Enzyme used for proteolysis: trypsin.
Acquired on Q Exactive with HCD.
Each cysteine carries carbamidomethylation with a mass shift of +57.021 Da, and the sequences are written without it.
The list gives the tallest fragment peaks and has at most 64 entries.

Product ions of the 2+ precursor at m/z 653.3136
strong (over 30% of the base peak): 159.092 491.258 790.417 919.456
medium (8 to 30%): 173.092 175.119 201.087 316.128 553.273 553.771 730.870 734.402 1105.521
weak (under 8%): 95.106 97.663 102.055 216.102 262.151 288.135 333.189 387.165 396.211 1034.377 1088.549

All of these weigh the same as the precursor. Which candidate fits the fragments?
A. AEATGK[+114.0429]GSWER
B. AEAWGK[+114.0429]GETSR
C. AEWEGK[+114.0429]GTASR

The peptide is AEWEGK[+114.0429]GTASR (C).

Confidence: confident, 99%
Peak identities: 159.092 imm(W), 790.417 y7, 491.258 y5, 919.456 y8, 173.092 a2, 201.087 b2, 175.119 y1, 553.273 y9^2, 316.128 internal EW, 333.189 y3, 262.151 y2, 102.055 imm(E), 288.135 internal EW-CO, 387.165 b3